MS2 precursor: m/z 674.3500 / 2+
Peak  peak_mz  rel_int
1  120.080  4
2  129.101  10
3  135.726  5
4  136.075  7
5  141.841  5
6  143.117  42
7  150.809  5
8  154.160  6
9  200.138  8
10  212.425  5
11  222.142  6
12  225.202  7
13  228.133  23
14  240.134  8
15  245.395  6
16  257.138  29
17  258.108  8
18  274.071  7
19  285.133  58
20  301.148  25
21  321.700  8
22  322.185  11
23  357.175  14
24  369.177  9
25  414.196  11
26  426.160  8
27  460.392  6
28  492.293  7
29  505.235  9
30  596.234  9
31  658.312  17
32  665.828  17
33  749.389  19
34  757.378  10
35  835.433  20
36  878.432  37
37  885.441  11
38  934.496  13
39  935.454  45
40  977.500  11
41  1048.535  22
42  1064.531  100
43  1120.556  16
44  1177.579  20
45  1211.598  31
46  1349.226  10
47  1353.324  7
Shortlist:
* (+57.02)-LGGEVSC(+57.02)LVAGTK 0.35
Precursor neutral mass: 1346.685 Da
Identified fragments:
m/z 143.117: a1
m/z 228.133: b2
m/z 835.433: y8
m/z 1177.579: y12
m/z 665.828: prec-NH3(2+)
m/z 1120.556: y11
m/z 934.496: y9
m/z 414.196: b4
m/z 129.101: y1-H2O
m/z 200.138: a2

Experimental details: In terms of species, the sample is from Homo sapiens. The enzyme used for digestion was trypsin. Instrument: Orbitrap Fusion Lumos; fragmentation: HCD.